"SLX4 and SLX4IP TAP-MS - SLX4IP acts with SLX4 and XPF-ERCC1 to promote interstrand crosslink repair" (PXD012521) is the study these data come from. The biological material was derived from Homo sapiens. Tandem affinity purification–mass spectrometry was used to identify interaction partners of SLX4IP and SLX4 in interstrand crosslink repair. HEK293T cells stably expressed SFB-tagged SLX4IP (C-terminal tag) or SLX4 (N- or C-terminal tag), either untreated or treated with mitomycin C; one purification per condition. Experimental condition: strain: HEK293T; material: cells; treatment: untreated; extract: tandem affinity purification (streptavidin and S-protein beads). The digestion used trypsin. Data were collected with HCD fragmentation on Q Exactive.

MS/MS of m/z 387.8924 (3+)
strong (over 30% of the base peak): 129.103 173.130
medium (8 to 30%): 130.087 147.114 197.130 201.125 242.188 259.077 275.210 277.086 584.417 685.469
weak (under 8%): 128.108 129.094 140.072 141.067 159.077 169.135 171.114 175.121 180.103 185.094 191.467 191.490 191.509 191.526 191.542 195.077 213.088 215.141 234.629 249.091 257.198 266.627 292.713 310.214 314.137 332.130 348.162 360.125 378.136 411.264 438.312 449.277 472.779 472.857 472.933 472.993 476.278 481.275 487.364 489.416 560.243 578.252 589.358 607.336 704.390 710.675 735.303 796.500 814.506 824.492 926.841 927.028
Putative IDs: {"SIM(ox)ETPVLKK": "99%"}
Molecular formula: C51H92N12O16S
Share of listed intensity explained: 75%
Cleavages seen: 7 of 9
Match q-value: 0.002
Protein's organism: Homo sapiens
Measured neutral mass: 1160.655 Da
Termini: one end was not made by the enzyme
Stretches of unproven order: S1-I2, V7-L8
Peak assignments: y1-18 129.103 | y1-17 130.087 | y1 147.114 | int. PV-28 169.135 | a2 173.130 | int. PV 197.130 | b2 201.125 | int. LK 242.188 | int. M(ox)E-28 249.091 | y2-18 257.198 | int. M(ox)E-18 259.077 | y2 275.210 | int. M(ox)E 277.086 | y5^2+ 292.713 | int. PVL 310.214 | b3 348.162 | int. M(ox)ET-18 360.125 | int. M(ox)ET 378.136 | int. TPVL 411.264 | int. PVLK 438.312 | y8-64^2+ 449.277 | y8^2+ 481.275 | y4 487.364 | b5-18 560.243 | b5 578.252 | y5 584.417 | y6 685.469 | y7-18 796.500 | y7 814.506